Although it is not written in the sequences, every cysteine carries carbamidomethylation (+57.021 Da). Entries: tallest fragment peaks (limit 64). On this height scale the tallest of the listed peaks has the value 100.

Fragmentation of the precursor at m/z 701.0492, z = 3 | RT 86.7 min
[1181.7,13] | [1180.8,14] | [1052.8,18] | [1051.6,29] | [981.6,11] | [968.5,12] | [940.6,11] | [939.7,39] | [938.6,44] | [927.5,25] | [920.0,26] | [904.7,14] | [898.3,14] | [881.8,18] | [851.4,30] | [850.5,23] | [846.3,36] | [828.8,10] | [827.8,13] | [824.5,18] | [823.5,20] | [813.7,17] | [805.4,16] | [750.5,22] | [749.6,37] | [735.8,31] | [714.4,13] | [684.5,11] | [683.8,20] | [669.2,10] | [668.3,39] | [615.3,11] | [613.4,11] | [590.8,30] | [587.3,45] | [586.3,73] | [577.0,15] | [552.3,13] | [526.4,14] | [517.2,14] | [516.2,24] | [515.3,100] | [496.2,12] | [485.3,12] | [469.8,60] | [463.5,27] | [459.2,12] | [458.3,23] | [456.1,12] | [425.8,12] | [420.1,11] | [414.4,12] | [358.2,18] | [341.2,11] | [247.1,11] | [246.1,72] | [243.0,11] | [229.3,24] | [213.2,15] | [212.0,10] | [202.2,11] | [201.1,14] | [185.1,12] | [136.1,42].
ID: VLLRDIIDLEATYAGPDAR (prob. 99%)
Calculated monoisotopic mass: 2100.1215 Da
Share of listed intensity explained: 49%
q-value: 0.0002
Organism: Methylorubrum extorquens
Interpreted peaks:
y5 515.3
y6 586.3
y2 246.1
b8²⁺ 469.8
b8 938.6
immonium Y 136.1
y18³⁺ 668.3
y7 or b13-H2O²⁺ 749.6
b10²⁺ 590.8
b9 1051.6
y5+i 516.2
y8 850.5
y4 458.3
b7 823.5
b9+i 1052.8
b2 213.2
b10 1180.8
b9²⁺ 526.4
b10+i 1181.7
a2 185.1
y8²⁺ 425.8

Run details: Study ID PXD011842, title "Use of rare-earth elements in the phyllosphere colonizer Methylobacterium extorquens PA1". The sample was obtained from Methylorubrum extorquens PA1. The study examines how rare-earth elements such as La3+ regulate methanol dehydrogenases and other proteins in the phyllosphere bacterium Methylobacterium extorquens PA1. Proteomes of bacteria recovered from Arabidopsis thaliana leaves (in planta) were compared with those of bacteria grown on plates, and La3+-regulated proteins were identified in defined media. Recorded for this sample: strain: PA1; material: bacterial cells. The protease here was trypsin. Instrument: Orbitrap Fusion; fragmentation: HCD. Fragment tolerance: 0.5 m/z.